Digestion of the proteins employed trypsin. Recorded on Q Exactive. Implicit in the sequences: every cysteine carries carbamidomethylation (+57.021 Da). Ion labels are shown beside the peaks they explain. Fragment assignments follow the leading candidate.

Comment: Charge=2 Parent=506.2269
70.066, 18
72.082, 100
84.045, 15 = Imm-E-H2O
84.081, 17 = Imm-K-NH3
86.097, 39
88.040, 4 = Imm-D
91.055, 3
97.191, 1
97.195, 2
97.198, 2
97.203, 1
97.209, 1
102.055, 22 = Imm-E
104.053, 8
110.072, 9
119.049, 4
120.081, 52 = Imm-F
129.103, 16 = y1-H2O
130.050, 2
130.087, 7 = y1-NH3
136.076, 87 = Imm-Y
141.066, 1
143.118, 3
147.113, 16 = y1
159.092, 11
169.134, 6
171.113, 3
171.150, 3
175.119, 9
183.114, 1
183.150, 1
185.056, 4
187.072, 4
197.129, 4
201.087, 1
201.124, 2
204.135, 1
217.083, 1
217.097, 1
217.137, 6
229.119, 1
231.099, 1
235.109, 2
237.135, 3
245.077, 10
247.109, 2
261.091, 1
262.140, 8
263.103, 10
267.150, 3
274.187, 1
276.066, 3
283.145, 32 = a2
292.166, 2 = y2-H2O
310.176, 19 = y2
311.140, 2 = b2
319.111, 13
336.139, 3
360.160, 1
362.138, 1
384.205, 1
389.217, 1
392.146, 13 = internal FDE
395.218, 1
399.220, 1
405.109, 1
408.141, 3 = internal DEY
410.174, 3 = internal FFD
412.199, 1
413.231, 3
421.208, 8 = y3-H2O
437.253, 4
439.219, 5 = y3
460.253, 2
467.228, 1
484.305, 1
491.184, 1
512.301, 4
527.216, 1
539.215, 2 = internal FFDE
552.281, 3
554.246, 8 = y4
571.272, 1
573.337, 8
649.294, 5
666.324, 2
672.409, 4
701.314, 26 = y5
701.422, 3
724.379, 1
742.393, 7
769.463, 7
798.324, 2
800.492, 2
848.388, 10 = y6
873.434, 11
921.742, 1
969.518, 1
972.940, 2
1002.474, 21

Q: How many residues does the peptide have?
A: 7 residues.

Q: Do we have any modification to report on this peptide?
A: No, none to report.

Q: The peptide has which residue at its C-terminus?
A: K, that is, lysine.

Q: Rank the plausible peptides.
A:
1) YFFDEYK	high